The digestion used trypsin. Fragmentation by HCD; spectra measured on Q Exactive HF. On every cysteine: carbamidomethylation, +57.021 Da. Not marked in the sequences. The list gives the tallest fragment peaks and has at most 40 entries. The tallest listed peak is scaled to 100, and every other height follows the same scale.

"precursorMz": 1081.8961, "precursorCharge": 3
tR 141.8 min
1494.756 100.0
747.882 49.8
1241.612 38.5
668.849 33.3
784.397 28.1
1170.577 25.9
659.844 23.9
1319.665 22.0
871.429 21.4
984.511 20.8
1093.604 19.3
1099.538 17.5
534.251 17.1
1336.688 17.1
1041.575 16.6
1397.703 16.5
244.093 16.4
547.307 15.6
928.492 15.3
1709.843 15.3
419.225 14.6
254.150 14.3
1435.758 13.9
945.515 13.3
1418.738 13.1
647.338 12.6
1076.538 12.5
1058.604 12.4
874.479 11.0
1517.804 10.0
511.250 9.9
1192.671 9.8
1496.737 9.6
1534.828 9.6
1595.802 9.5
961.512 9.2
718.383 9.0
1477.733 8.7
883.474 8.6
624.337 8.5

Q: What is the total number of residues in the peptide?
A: It has 31 residues.

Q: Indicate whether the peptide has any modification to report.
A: No modifications to list.

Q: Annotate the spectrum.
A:
| m/z | ion |
|---|---|
| 419.225 | y4 |
| 534.251 | y5 +D |
| 647.338 | y6 +I |
| 784.397 | y7 +H |
| 871.429 | y8 +S |
| 984.511 | y9 +L |
| 1099.538 | y10 +D |
| 1170.577 | y11 +A |
| 1241.612 | y12 +A |
| 1397.703 | y14 +GV |
| 1494.756 | y15 +P |
| 747.882 | y15^2 |
| 1595.802 | y16 +T |
| 1709.843 | y17 +N |
| 244.093 | b2 +QD |
| 624.337 | b6 |
| 874.479 | b8 +HL |
| 945.515 | b9 +A |
| 1058.604 | b10 +L |
| 1336.688 | b12 +YD |
| 668.849 | b12^2 |
| 1435.758 | b13 +V |
| 718.383 | b13^2 |
| 1534.828 | b14 +V |
| 1477.733 | y15-17 |
| 928.492 | b9-17 |
| 1041.575 | b10-17 |
| 1319.665 | b12-17 |
| 659.844 | b12-18^2 |
| 1418.738 | b13-17 |
| 1517.804 | b14-17 |
| 254.150 | PGV internal |
| 511.250 | PGVAAD internal |

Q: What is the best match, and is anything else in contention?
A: QDPLVAHLALYDVVNTPGVAADLSHIDSNAK
Reliability: 99%
Other candidates: nothing close

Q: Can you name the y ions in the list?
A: y4, y5, y6, y7, y8, y9, y10, y11, y12, y14, y15, y16 and y17.